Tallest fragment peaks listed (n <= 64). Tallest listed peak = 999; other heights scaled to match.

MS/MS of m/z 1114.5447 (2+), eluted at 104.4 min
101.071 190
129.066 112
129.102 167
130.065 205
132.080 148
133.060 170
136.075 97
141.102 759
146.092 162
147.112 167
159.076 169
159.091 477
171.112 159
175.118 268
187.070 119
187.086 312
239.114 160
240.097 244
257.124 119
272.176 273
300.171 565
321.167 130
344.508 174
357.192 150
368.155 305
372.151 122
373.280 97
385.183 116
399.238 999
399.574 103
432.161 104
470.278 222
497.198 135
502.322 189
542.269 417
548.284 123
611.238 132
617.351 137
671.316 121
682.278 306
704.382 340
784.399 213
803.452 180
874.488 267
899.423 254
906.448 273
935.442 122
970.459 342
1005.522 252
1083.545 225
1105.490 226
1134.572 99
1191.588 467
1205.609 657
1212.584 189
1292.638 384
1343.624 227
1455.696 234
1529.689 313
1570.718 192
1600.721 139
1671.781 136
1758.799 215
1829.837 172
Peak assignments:
y1 +K: 147.112
y3 +IL: 373.280
y4 +E: 502.322
y5 +D: 617.351
y6 +S: 704.382
y7 +V: 803.452
y8 +A: 874.488
y9 +M: 1005.522
y10 +E: 1134.572
y11 +G: 1191.588
y12 +T: 1292.638
y13 +Y: 1455.696
y14 +D: 1570.718
y15 +T: 1671.781
y16 +S: 1758.799
y17 +A: 1829.837
b2 +LW: 300.171
b3 +V: 399.238
b4 +A: 470.278
y1-H2O: 129.102
a2: 272.176
int AS: 159.076
int VA: 171.112
int GE: 187.070
int WVA: 357.192
imm. Y: 136.075
imm. W: 159.091
Leading candidate: LWVASTDYTGEMAVSDEILK
Reliability: secure
Other possibilities: none
PTMs: none; Intensity explained: 45%; Backbone bonds with an ion: 17 of 19; Order taken from the database: L1-W2

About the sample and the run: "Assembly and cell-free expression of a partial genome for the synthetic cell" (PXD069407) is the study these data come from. Experimental condition: material: cell-free expression reaction (PURE system); time: 16 h at 37 °C; extract: tryptic digest. Digest: trypsin. The mass spectrometer was Q Exactive.